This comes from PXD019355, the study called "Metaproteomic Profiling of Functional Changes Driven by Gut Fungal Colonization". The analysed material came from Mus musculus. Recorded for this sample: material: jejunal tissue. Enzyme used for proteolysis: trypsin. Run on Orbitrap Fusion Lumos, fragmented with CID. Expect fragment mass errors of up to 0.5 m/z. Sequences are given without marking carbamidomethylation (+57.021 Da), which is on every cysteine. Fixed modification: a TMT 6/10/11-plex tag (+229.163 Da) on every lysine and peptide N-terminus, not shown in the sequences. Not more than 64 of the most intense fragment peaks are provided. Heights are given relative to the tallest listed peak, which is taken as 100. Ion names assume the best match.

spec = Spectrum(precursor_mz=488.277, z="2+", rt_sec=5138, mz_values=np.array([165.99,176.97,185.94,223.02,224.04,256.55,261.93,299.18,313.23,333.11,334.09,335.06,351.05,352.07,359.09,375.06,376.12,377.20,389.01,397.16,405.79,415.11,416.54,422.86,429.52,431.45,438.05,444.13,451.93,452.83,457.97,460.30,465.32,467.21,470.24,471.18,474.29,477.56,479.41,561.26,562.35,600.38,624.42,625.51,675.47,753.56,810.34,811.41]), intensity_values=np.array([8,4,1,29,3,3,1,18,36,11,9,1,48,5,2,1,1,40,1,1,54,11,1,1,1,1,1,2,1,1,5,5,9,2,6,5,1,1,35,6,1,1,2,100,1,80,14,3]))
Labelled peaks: 165.99 (y1+), 223.02 (y2+), 351.05 (y3+), 561.26 (y5+), 415.11 (b2+), 753.56 (b5+), 810.34 (b6+), 333.11 (y3-H2O+), 479.41 (precursor-H2O++), 352.07 (y3+ iso1), 562.35 (y5+ iso1), 811.41 (b6+ iso1)
Candidate: ANPIQGF
Probability correct: 0.99
Cleavages seen: 4 of 6
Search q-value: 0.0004
Organism: Mus musculus
Measured neutral mass: 974.539 Da
Termini: one end was not made by the enzyme